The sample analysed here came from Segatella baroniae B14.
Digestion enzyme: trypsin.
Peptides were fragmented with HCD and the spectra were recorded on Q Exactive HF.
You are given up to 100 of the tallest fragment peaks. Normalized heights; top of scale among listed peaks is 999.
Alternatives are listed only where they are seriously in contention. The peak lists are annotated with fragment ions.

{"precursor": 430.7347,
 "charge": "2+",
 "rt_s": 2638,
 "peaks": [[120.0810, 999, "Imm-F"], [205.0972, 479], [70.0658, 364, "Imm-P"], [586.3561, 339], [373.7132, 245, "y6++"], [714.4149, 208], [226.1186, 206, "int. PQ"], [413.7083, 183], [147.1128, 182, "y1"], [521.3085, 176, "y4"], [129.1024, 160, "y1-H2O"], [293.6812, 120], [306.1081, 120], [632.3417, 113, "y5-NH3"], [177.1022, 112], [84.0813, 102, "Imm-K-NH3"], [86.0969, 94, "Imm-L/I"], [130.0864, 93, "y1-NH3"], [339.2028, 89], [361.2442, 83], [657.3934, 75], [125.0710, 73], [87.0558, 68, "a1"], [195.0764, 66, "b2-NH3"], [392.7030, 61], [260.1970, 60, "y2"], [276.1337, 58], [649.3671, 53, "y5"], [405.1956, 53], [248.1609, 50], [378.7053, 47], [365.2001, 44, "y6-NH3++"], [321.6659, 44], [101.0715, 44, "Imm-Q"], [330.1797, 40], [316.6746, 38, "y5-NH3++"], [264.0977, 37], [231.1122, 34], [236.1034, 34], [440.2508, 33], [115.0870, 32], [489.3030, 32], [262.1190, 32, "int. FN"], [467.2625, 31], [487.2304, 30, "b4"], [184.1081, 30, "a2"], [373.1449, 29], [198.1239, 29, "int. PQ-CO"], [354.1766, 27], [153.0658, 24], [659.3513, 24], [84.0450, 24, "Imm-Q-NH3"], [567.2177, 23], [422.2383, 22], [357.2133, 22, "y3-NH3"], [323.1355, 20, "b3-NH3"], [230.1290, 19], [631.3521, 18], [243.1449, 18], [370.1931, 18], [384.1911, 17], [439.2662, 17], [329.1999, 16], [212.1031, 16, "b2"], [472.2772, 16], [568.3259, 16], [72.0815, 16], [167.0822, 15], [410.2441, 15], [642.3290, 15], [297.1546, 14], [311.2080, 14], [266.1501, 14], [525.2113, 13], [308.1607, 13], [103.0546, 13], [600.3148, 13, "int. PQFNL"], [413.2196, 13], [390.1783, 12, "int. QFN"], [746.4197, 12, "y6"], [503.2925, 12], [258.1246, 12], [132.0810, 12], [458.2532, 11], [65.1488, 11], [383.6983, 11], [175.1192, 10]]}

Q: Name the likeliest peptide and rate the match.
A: NPQFNLK
Match confidence: near certain
Competing matches: none close
Probably mixed in: FGAPQITK, charge 2, m/z 431.24; its peaks: 205.0972 -> b2, 248.1609 -> y2, 276.1337 -> b3, 361.2442 -> y3, 489.3030 -> y4, 586.3561 -> y5, 657.3934 -> y6, 714.4149 -> y7